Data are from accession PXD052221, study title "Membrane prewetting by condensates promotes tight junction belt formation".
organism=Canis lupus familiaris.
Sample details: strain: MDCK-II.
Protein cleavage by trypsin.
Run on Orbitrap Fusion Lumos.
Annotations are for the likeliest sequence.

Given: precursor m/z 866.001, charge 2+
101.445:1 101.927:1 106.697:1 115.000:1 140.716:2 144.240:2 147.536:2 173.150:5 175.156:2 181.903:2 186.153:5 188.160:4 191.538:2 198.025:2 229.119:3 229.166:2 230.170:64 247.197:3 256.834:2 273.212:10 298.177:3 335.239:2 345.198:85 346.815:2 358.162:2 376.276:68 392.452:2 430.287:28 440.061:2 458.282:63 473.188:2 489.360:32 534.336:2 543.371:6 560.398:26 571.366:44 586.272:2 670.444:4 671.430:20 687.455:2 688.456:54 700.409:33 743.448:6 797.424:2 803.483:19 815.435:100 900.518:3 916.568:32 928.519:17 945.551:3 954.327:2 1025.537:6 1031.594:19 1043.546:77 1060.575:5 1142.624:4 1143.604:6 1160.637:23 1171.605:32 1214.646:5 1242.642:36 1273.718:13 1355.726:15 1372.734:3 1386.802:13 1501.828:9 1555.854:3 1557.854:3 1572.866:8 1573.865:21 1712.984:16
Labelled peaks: 815.435: b5 | 345.198: b1 | 1043.546: b7 | 376.276: y1 | 230.170: whole tag | 458.282: b2 | 688.456: y4 | 571.366: b3 | 1242.642: b9 | 700.409: b4 | 916.568: y6 | 489.360: y2 | 1171.605: b8 | 430.287: a2 | 560.398: y3 | 1160.637: y8 | 671.430: y4-NH3 | 803.483: y5 | 1031.594: y7 | 928.519: b6 | 1355.726: b10 | 1386.802: y10 | 1273.718: y9 | 543.371: a3 | 1025.537: b7-H2O | 1143.604: y8-NH3 | 1214.646: a9 | 670.444: y4-H2O | 1142.624: y8-H2O | 229.119: internal DL | 900.518: a6 | 473.188: internal EDLD | 797.424: b5-H2O | 358.162: internal LED
Proposed peptides: {"[+229.1629]-DLLEDLDQALK[+229.1629]": "99%"}
Monoisotopic mass: 1729.9868 Da
Explained intensity: 87%
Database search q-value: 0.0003
Measured neutral mass: 1729.987 Da